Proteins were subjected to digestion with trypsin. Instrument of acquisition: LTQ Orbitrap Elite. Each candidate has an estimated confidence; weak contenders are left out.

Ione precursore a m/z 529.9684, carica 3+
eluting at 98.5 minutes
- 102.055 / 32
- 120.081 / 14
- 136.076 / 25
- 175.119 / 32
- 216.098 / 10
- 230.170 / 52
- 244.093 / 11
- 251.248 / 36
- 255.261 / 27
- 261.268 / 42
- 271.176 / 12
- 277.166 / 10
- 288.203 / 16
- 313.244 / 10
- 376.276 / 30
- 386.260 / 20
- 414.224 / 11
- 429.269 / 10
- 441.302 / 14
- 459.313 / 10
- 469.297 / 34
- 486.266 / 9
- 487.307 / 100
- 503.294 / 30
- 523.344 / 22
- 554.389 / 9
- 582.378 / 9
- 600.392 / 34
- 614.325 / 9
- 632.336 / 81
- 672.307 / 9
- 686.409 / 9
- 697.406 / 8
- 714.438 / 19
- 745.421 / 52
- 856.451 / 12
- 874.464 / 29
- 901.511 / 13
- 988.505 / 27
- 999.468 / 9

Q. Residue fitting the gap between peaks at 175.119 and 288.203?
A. The spacing of 113.084 matches leucine or isoleucine (L/I), whose residue mass is 113.084.

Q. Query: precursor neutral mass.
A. Applying (m/z − 1.00728) × 3 yields 1586.883 Da.

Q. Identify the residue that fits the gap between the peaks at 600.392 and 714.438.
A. The interval measures 114.046 and matches asparagine (N), residue mass 114.043.

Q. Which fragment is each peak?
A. 175.119 = y1 +R, 288.203 = y2 +L, 503.294 = y4 +NT, 632.336 = y5 +E, 745.421 = y6 +L, 874.464 = y7 +E, 988.505 = y8 +N, 487.307 = b2 +EK[+229.1629], 600.392 = b3 +L, 714.438 = b4 +N, 271.176 = y2-NH3, 486.266 = y4-NH3, 614.325 = y5-H2O, 856.451 = y7-H2O, 469.297 = b2-H2O, 582.378 = b3-H2O, 697.406 = b4-NH3, 102.055 = a1, 459.313 = a2, 216.098 = int. NT, 244.093 = int. NE, 230.170 = intact tag

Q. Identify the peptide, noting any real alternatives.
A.
1) EK[+229.1629]LNELENTLR: firm